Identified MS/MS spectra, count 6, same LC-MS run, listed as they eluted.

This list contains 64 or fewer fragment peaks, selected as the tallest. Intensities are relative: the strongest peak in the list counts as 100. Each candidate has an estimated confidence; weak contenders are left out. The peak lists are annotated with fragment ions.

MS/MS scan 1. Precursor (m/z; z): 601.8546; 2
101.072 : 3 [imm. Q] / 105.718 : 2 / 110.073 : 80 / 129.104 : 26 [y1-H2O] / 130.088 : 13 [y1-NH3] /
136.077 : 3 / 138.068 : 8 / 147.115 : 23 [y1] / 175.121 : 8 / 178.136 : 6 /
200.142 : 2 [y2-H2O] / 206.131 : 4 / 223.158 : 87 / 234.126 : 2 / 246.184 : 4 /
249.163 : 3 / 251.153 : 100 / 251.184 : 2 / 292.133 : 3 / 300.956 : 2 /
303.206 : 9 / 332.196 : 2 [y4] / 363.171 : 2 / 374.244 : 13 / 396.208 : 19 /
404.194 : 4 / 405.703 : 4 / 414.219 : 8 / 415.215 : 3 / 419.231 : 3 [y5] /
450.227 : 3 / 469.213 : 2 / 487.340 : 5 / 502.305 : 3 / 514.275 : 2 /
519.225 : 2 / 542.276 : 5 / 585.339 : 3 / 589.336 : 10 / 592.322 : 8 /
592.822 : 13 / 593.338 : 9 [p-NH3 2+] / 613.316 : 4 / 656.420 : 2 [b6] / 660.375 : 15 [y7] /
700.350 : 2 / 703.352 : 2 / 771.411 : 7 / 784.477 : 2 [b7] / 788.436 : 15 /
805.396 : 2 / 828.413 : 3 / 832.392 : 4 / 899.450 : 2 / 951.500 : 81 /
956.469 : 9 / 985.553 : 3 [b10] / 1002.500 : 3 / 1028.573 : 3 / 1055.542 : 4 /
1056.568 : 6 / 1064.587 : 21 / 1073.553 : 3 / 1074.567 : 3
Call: RLATTIQSGGAK
ID confidence: strong, 90%
Modifications: none
Measured neutral mass: 1201.695 Da
Looks chimeric with: HLYQASQAGVK (2+, m/z 601.32): y2 (246.184), b2 (251.153), y3 (303.206), y4 (374.244), b3 (414.219), y5 (502.305), b4 (542.276), y6 (589.336), b5 (613.316), b6 (700.350), y8 (788.436), b7 (828.413), b8 (899.450), y9 (951.500), b9 (956.469), b10 (1055.542), y10 (1064.587)

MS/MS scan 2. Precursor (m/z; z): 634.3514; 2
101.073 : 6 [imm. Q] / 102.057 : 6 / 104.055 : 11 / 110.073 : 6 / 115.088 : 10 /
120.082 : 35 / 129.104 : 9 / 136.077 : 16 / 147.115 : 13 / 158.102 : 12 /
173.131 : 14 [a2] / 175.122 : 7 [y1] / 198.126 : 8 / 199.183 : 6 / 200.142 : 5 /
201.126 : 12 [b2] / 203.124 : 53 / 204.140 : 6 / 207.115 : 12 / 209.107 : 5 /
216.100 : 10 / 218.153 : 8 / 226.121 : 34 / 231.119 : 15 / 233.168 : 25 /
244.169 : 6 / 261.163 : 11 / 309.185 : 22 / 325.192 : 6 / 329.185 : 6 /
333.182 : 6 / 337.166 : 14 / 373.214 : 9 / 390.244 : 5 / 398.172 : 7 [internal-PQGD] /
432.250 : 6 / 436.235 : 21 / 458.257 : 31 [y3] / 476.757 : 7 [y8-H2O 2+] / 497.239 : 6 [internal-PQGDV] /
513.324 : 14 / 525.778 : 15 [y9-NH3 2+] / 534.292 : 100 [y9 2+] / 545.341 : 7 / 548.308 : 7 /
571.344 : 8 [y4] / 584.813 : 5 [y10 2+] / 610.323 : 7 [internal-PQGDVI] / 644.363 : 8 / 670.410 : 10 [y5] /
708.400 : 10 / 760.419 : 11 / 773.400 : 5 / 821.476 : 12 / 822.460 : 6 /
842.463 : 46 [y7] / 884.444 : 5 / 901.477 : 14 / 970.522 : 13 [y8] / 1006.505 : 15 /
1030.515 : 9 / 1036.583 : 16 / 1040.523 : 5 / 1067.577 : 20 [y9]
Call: VTPQGDVIPWR
ID confidence: very strong, 99%
Modifications: none
Measured neutral mass: 1266.688 Da

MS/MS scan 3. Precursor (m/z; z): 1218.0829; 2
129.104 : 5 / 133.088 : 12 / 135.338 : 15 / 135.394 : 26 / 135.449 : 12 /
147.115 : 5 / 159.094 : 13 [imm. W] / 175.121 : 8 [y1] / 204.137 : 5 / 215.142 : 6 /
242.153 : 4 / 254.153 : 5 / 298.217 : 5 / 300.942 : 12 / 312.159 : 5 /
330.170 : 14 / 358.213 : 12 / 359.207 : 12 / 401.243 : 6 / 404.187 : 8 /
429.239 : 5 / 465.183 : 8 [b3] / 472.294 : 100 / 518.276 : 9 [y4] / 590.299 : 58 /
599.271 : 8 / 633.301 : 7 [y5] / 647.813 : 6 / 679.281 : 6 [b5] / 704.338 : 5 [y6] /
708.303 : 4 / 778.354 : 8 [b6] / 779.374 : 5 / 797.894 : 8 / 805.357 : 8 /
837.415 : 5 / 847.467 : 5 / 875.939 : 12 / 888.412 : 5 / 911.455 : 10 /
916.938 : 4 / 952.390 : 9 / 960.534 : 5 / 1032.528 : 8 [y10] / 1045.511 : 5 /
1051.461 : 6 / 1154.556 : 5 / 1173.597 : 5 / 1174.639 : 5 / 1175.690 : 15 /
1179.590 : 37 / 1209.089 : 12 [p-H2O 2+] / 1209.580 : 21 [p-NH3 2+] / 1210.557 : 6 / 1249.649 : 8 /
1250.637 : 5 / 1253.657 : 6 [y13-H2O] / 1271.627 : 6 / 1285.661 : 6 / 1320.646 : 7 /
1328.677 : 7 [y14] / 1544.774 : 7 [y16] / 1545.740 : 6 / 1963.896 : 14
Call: DYWVDVITDGPAAGATVADTQNR
ID confidence: strong, 90%
Modifications: none
Measured neutral mass: 2434.151 Da

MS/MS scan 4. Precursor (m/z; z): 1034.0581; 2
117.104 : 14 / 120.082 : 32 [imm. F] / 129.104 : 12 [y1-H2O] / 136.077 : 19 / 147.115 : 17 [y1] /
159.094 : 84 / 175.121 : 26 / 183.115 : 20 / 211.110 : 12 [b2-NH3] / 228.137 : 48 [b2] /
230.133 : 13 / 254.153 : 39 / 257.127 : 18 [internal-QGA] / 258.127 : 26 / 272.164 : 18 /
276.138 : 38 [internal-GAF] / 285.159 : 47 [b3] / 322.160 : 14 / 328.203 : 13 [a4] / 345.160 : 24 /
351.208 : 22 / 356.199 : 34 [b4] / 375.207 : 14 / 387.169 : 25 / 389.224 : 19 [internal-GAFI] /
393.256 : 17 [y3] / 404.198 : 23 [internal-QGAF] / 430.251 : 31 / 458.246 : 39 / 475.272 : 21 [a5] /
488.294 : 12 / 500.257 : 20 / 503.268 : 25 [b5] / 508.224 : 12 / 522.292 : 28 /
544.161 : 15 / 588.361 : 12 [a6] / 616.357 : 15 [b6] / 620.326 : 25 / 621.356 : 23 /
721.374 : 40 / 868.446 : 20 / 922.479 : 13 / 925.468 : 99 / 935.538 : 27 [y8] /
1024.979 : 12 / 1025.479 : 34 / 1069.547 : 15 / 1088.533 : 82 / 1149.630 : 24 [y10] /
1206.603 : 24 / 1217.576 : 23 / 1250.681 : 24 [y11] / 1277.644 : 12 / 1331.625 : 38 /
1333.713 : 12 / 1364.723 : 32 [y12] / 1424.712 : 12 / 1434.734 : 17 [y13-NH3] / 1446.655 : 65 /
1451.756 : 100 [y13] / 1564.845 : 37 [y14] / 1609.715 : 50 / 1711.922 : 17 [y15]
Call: VQGAFISNTDVTNVVEFVK
ID confidence: very strong, 99%
Modifications: none
Measured neutral mass: 2066.102 Da
Looks chimeric with: ISAWYDNEYGFTSNMIR (2+, m/z 1033.98): y1 (175.121), b3 (272.164), b4 (458.246), y5 (620.326), y6 (721.374), y7 (868.446), y8 (925.468), y9 (1088.533), y10 (1217.576), y11 (1331.625), y12 (1446.655), y13 (1609.715)

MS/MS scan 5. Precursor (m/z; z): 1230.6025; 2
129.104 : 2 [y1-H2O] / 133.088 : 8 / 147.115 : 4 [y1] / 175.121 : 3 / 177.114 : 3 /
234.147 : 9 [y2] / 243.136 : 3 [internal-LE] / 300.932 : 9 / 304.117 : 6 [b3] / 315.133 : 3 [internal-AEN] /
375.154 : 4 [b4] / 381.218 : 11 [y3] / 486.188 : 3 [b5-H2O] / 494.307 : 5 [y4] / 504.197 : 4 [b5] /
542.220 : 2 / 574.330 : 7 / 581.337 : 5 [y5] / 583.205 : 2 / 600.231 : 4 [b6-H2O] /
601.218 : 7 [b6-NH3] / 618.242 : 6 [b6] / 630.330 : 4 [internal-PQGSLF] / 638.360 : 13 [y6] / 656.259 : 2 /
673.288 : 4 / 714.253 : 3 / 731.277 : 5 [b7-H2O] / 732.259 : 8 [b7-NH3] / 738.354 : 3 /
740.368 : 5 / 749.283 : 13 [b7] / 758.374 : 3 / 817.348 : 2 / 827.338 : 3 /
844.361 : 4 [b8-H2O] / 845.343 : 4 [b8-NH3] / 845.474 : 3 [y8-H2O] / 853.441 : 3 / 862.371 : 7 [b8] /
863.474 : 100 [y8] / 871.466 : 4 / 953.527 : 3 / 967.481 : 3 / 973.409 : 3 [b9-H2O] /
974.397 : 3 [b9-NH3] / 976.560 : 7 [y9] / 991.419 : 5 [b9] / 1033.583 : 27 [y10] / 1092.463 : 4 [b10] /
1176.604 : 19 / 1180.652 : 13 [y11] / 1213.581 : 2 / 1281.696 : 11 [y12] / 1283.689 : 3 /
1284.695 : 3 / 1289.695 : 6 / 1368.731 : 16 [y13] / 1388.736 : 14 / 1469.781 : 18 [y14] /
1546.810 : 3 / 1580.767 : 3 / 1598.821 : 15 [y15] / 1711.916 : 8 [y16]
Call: TSDAENMLETSTFGLPQGSLFSK
ID confidence: very strong, 99%
Modifications: none
Measured neutral mass: 2459.190 Da

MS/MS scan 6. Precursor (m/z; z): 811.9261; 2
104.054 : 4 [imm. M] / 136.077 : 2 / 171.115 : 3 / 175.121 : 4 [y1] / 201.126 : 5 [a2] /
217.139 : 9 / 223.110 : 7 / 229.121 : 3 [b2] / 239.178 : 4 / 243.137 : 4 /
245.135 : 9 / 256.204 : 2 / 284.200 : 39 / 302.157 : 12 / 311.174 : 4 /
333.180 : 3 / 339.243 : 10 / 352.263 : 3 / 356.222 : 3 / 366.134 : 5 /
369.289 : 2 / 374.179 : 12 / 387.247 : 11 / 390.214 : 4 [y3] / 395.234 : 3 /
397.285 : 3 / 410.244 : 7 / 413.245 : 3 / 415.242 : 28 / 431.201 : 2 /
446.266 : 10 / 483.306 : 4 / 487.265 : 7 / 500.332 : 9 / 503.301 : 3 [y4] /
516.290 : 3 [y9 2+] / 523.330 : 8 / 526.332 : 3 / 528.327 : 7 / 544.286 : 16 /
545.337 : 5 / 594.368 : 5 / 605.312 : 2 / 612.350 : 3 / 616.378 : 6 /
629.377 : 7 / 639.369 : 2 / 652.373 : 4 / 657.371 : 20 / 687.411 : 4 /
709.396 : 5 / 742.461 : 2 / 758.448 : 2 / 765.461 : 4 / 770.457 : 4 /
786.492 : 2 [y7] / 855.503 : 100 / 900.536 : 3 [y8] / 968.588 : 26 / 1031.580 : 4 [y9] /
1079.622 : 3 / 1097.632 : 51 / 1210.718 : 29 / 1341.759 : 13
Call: DLESFMNGLIISQR
ID confidence: strong, 90%
Modifications: none
Measured neutral mass: 1621.838 Da

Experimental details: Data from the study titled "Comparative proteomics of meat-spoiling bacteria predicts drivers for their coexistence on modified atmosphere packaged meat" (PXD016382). The sample: material: bacterial cells; medium: meat simulation medium; time: exponential growth phase. The digesting enzyme was trypsin. Instrument: Q Exactive HF-X; fragmentation: HCD.